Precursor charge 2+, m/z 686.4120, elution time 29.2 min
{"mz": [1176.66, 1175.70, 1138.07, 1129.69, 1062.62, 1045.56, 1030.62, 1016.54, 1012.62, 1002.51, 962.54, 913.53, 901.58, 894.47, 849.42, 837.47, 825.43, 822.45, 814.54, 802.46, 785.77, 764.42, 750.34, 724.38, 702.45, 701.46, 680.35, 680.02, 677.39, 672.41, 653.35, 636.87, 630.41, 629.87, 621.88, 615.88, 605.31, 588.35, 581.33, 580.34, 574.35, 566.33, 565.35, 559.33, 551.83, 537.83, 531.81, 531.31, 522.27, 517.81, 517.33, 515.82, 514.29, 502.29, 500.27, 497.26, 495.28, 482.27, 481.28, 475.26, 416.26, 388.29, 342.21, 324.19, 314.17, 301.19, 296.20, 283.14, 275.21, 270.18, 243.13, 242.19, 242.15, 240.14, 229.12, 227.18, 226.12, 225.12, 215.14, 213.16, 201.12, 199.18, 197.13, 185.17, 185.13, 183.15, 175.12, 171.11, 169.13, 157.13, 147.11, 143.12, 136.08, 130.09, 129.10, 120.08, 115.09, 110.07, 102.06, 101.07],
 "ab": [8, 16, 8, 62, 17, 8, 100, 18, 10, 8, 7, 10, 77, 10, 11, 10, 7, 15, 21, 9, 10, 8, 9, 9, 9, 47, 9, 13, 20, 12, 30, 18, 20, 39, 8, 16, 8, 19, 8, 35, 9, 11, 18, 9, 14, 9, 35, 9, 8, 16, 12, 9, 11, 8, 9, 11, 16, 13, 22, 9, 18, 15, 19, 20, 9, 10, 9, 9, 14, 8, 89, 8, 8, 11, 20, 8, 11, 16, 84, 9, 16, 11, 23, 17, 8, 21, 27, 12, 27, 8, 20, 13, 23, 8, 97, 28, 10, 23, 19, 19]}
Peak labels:
y1 +K	147.11
y2 +K	275.21
y3 +I	388.29
y4 +E	517.33
y5 +L	630.41
y6 +A	701.46
y7 +L	814.54
y8 +S	901.58
y9 +E	1030.62
y9^2	515.82
y10 +V	1129.69
y10^2	565.35
y11^2 +L	621.88
b2 +EL	243.13
b3 +V	342.21
y1-H2O	129.10
y1-NH3	130.09
y9-H2O	1012.62
b2-H2O	225.12
b3-H2O	324.19
b6-H2O	653.35
b7-H2O	724.38
b8-H2O	837.47
a1	102.06
a2	215.14
precursor-H2O^2	677.39
int. LA-CO	157.13
int. LA	185.13
int. LV-CO	185.17
int. SL	201.12
int. LV	213.16
int. VE	229.12
int. IK	242.19
int. ALE	314.17
Assignment: ELVESLALEIKK (high)
Modifications: none
Elemental formula: C62H110N14O20
Calculated mass: 1370.8021 Da
Precursor mass error: +5.4 ppm
Share of listed intensity explained: 51%

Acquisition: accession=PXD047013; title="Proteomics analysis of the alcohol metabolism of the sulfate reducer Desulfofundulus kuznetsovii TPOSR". The sample was prepared from Desulfofundulus sp. TPOSR. Recorded for this sample: strain: TPOSR (DSM 110707); genome: GCF_011393055.1; material: cells; treatment: lactate (20 mM) as electron donor; time: mid-exponential phase. Digested with trypsin. Peptides were fragmented with HCD and the spectra were recorded on Orbitrap Exploris 480.